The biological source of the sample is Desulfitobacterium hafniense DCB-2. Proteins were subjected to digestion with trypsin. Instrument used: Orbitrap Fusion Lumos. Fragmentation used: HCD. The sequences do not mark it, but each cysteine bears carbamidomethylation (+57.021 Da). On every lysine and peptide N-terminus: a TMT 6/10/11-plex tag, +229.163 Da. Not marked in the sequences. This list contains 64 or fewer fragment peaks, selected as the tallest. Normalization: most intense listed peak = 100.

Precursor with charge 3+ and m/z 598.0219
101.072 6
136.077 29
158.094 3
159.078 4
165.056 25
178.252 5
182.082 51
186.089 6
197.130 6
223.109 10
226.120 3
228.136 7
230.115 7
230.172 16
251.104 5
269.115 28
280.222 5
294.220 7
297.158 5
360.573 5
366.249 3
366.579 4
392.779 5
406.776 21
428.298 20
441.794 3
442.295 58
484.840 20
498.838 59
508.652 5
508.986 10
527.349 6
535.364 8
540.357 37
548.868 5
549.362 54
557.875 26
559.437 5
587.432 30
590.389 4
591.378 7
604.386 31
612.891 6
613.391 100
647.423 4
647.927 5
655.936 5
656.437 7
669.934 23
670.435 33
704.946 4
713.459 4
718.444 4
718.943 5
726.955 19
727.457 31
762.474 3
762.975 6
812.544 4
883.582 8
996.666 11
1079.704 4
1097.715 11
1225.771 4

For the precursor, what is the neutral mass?
1791.044 Da; that is (m/z − 1.00728) times 3.

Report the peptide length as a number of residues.
A total of 12 residues.

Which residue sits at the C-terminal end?
Tyrosine (Y)

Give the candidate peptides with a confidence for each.
KPQALTQLNASY, 0.99

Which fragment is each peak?
m/z 613.39: b(7)^2
m/z 498.84: b(5)^2
m/z 442.30: b(4)^2
m/z 549.36: b(6)^2
m/z 182.08: y(1)
m/z 540.36: b(6)-H2O^2
m/z 670.44: b(8)^2 13C
m/z 727.46: b(9)^2 13C
m/z 604.39: b(7)-H2O^2
m/z 587.43: b(1)
m/z 136.08: imm(Y)
m/z 269.12: y(2)
m/z 669.93: b(8)^2
m/z 406.78: b(3)^2
m/z 726.96: b(9)^2
m/z 230.17: cleaved tag
m/z 1097.72: b(6)
m/z 996.67: b(5)
m/z 883.58: b(4)
m/z 230.12: int(TQ)
m/z 294.22: b(1)^2
m/z 228.14: int(LN)
m/z 101.07: imm(Q)
m/z 186.09: int(NA)
m/z 251.10: y(2)-H2O
m/z 297.16: int(PQA)
m/z 559.44: a(1)
m/z 718.94: b(9)-NH3^2 13C
m/z 718.44: b(9)-NH3^2
m/z 812.54: b(3)
m/z 159.08: int(AS)
m/z 1079.70: b(6)-H2O
m/z 1225.77: b(7)
m/z 226.12: int(PQ)
m/z 158.09: int(NA-CO)
m/z 762.47: b(10)^2

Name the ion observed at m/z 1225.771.
m/z 1225.771 is identified as b(7), representing the first 7 residues (KPQALTQ), charge 1+.

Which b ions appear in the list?
b1, b3, b4, b5, b6, b7, b8, b9 and b10.

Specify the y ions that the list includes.
y1 and y2.